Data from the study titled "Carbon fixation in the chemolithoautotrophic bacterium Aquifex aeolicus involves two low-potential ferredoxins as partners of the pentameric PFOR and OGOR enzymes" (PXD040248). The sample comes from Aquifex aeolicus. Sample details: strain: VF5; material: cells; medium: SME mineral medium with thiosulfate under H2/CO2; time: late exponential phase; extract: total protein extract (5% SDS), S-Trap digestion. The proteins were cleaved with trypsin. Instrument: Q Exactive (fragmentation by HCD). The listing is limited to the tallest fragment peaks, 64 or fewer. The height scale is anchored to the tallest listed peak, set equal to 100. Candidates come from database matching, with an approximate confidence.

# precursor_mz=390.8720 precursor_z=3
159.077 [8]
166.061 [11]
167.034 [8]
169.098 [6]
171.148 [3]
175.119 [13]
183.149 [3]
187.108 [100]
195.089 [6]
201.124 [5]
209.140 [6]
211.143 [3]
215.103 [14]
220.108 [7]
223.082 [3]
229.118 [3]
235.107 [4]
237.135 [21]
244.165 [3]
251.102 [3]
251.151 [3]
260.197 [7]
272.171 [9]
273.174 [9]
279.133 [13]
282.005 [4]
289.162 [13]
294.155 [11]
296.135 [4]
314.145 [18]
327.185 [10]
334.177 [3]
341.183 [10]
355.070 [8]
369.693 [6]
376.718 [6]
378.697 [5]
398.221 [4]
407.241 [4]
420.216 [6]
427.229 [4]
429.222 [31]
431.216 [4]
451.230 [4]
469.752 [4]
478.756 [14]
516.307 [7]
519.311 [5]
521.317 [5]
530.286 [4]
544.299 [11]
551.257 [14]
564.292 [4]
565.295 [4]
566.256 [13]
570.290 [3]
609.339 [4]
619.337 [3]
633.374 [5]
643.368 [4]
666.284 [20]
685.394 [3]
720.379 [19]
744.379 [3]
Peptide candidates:
1. DVVHGVHIHGT (99%)
Mods: none; Calculated mass: 1169.5942 Da; Mass error: +0.0 ppm; Explained intensity: 50%; Bonds covered: 6 of 10; From protein: Cytochrome c oxidase subunit II (coxB2, O67936); Residues: 29-39; Termini: one end was not made by the enzyme; Order taken from the database: D1-V2, G5-V6, H9-T11
Identified fragments: 159.077 y2-18; 187.108 a2; 195.089 internal HG; 209.140 internal VH-28; 215.103 b2; 237.135 internal VH; 251.151 internal HI; 294.155 internal VHG; 296.135 y3-18; 314.145 y3; 407.241 internal GVHI; 420.216 y8-18(2+); 427.229 y4; 429.222 y8(2+); 431.216 internal HGVH; 451.230 b4; 469.752 y9-18(2+); 478.756 y9(2+); 564.292 y5; 720.379 y7; 744.379 b7